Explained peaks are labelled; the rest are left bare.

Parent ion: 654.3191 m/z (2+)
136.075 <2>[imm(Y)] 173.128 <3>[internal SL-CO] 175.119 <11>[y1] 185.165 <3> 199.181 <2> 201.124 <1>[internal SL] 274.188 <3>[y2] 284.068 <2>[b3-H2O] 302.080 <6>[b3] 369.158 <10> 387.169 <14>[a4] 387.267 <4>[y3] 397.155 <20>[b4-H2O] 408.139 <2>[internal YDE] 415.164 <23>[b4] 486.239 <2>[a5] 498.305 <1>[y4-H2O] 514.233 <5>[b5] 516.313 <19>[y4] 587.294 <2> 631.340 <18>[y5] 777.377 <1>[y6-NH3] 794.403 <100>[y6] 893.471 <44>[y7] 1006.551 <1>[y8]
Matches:
1) C(+39.99)ASLVYDELVR (favoured)
Neutral mass: 1306.624 Da

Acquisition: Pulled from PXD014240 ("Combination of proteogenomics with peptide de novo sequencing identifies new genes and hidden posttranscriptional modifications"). Organism(s): Sordaria macrospora. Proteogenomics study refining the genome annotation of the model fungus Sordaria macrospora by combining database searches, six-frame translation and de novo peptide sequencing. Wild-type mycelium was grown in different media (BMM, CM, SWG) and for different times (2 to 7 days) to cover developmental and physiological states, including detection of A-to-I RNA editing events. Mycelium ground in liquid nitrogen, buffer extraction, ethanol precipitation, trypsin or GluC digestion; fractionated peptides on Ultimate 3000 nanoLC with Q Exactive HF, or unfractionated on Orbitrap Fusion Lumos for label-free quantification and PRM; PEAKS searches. Sample details: strain: R19027 (wild type); genotype: wild type; genome: PRJNA391581; material: mycelium; time: 7 days; medium: BMM liquid medium; method: trypsin digestion, pH 8. Peptides were produced with trypsin as the protease.